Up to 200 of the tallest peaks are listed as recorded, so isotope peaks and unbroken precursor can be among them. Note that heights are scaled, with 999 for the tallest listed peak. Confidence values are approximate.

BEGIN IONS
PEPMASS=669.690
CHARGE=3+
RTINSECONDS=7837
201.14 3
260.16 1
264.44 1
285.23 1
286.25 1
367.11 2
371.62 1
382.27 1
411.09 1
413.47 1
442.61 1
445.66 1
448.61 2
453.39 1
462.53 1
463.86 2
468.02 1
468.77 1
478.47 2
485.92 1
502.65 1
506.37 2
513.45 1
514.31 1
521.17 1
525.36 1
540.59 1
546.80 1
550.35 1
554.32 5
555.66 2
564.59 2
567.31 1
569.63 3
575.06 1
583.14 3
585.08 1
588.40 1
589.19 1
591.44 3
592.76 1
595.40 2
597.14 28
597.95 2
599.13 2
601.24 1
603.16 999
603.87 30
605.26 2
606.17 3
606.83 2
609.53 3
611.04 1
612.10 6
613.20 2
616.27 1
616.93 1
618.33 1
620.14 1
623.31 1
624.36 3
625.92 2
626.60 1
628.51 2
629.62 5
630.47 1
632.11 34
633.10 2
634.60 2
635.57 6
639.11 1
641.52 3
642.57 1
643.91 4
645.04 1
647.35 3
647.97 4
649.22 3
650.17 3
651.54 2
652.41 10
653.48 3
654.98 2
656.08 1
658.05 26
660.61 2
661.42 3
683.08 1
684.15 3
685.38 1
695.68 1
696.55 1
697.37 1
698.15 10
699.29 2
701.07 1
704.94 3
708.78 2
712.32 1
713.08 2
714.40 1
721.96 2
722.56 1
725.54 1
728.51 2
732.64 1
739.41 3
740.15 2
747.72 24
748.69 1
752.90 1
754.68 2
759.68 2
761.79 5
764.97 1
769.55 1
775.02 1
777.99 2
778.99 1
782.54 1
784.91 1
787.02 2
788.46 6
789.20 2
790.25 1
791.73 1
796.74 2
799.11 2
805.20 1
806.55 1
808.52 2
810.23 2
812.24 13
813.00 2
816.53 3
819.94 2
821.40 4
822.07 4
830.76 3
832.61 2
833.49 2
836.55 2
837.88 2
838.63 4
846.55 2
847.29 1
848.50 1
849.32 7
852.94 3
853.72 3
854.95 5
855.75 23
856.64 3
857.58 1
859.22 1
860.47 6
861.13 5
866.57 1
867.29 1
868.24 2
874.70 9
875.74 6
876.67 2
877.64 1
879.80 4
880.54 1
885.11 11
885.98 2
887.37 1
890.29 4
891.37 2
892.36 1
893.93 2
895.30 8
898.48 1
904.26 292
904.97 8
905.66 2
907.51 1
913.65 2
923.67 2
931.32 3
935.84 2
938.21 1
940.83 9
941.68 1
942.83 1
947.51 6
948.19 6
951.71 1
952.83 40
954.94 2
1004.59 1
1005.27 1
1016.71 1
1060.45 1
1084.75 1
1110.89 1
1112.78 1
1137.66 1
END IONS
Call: LSPSEVTAIADALGQLRHE
Probability correct: 0.60
Other candidates: another sequence or form (confidence 0.40)
Neutral mass: 2006.048 Da
Peak annotations: 603.16 (y17+++), 904.26 (y17++), 632.11 (y18+++), 597.14 (y17-H2O+++), 747.72 (y14++), 855.75 (y16++)

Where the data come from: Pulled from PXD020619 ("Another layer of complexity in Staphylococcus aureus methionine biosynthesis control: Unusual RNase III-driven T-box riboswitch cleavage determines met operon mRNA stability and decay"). The origin of the sample is Staphylococcus aureus subsp. aureus str. Newman. Proteins were subjected to digestion with trypsin. MS2 fragmentation method: CID. Fragment masses are of low resolution, good to about 0.5 m/z.